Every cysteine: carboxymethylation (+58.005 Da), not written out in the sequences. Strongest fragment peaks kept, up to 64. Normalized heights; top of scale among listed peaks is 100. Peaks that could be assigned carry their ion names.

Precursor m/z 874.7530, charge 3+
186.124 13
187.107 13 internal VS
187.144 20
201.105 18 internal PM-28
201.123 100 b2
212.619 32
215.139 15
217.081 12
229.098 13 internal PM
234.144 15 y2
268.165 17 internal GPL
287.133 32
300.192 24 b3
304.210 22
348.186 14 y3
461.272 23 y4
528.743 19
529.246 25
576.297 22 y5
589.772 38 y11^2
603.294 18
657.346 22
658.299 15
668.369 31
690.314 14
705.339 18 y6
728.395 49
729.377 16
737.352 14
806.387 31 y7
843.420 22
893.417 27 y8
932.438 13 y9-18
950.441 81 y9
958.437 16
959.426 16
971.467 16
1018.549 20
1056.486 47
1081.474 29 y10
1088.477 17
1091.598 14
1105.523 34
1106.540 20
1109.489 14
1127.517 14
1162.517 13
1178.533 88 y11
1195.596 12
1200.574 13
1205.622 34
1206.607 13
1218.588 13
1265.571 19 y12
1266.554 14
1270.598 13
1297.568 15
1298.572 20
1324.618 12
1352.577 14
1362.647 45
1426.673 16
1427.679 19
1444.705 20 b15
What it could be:
* SLVSGPLSHSASFSSPMGSTEDLNSK (confidence 99%)
Modified residues: none
Monoisotopic mass: 2621.2279 Da
Explained intensity: 41%
Bonds covered: 13 of 25
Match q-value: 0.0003
Observed mass: 2621.237 Da
Cleavage: one end was not made by the enzyme
Residues whose order the peaks leave open: S1-L2, S4-S14, S25-K26

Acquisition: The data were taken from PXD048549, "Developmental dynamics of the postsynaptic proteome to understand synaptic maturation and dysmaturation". Species listed for the study: Callithrix jacchus and Mus musculus. Recorded for this sample: health: normal; time: adult; extract: postsynaptic density fraction. The protease used was trypsin. Spectra from Q Exactive HF-X, fragmentation method HCD.